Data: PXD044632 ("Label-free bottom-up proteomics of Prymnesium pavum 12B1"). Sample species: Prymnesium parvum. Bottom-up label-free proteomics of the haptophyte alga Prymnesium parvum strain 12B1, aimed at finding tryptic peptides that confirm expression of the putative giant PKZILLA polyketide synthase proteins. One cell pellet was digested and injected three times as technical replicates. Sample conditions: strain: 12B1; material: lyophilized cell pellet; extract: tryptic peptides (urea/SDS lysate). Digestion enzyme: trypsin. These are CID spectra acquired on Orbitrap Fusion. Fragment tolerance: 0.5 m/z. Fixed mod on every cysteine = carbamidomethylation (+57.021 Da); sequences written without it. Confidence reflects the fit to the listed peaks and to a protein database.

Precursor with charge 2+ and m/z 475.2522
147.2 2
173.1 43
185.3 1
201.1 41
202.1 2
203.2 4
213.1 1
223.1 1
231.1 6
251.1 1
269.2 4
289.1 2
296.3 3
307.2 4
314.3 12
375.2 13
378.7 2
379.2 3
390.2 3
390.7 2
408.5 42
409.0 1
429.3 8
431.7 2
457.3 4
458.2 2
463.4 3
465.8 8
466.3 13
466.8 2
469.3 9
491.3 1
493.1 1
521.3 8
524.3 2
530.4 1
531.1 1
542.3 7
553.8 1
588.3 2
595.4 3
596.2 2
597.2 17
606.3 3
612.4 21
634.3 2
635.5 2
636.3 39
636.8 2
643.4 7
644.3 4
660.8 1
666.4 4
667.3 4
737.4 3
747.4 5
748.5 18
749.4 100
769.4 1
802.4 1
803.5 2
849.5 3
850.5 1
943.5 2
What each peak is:
ion	m/z
y1 +K	147.2
y2 +C	307.2
y4 +LT	521.3
y5 +D	636.3
y6 +L	749.4
y6(2+)	375.2
b2 +SL	201.1
b3 +L	314.3
b4 +D	429.3
b5 +L	542.3
b6 +T	643.4
b7 +C	803.5
y3-18	390.2
b3-18	296.3
a2	173.1
parent-18(2+)	466.3
b6 isotope	644.3
Best match: SLLDLTCK
P(correct): 0.99
Share of listed intensity explained: 60%; Bonds covered: 6 of 7; Protein: SKP1-like protein (AB1Y20_021350, A0AB34JLA3); Residues: 166-173; Taxon: Prymnesium parvum; Order taken from the database: S1-L2